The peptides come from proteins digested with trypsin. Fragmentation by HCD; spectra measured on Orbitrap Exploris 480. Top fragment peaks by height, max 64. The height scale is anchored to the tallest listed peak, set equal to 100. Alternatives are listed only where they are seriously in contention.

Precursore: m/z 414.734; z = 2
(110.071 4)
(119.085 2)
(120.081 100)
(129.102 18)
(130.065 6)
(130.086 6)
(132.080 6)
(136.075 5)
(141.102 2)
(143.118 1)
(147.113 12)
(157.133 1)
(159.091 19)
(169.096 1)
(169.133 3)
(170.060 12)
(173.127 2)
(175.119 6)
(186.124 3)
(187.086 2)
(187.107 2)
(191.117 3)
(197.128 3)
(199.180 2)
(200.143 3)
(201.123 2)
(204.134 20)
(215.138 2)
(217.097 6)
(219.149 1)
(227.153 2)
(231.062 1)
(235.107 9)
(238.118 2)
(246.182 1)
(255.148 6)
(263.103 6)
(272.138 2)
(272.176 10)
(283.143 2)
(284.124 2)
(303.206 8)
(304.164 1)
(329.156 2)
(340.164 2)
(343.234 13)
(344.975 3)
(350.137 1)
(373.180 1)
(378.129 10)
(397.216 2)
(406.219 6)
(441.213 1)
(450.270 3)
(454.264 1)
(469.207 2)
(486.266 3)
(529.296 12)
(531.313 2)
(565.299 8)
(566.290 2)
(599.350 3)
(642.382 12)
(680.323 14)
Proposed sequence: WIGEPVK
Reliability: 50%
Close rivals: WLGEPVK 50%
These differ only by I and L, which have the same mass.
Annotated peaks (top candidate): {"y1-H2O": 129.102, "y1-NH3": 130.086, "y1": 147.113, "imm(W)": 159.091, "y2": 246.182, "a2": 272.176, "internal-GEP": 284.124, "y3": 343.234, "precursor-NH3++": 406.219, "y4-H2O": 454.264, "y5": 529.296, "y6": 642.382}